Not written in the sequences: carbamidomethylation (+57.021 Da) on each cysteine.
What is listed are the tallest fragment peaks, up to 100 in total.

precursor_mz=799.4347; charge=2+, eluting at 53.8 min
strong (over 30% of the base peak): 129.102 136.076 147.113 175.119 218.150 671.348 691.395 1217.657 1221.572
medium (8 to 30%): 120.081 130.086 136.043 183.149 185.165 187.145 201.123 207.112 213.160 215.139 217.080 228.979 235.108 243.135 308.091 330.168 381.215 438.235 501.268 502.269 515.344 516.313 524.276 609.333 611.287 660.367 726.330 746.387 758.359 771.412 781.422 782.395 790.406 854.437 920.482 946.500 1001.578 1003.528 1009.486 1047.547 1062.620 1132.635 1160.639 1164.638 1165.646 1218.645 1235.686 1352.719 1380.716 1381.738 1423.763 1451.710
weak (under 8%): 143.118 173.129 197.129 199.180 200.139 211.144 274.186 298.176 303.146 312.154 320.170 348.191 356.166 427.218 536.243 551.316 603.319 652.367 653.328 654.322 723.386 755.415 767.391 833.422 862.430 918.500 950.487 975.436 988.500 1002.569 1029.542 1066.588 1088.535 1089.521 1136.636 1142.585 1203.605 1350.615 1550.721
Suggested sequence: TDYRPLSITLGYAK
Assignment confidence: confident, 99%
Molecular formula: C73H116N18O22
Monoisotopic mass: 1596.8512 Da
Precursor error: +2.3 ppm
Explained intensity: 44%
Observed mass: 1596.855 Da
Termini: one end was not made by the enzyme
Order not shown by the fragments: T1-D2, Y3-R4, P5-L6
Matched peaks:
y1: 147.113
y2: 218.150
y3: 381.215
y4: 438.235
y5: 551.316
y6: 652.367
y10: 1062.620
y12^2+: 691.395
b2: 217.080
b4: 536.243
b6: 746.387
b7: 833.422
b8: 946.500
b9: 1047.547
b9^2+: 524.276
b10: 1160.639
b11: 1217.657
b11^2+: 609.333
b12: 1380.716
y1-H2O: 129.102
y1-NH3: 130.086
y2-H2O: 200.139
y2-NH3: 201.123
b9-H2O: 1029.542
a8: 918.500
a10: 1132.635
a12: 1352.719
int PLS: 298.176
immonium Y: 136.076

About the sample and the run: Experimental condition: organism: Metallosphaera javensis and Candidatus Micrarchaeota ARM-1; material: whole cells; treatment: co-culture with symbiont ARM-1. Digested with trypsin. MS/MS on Orbitrap Exploris 480, fragmentation by HCD.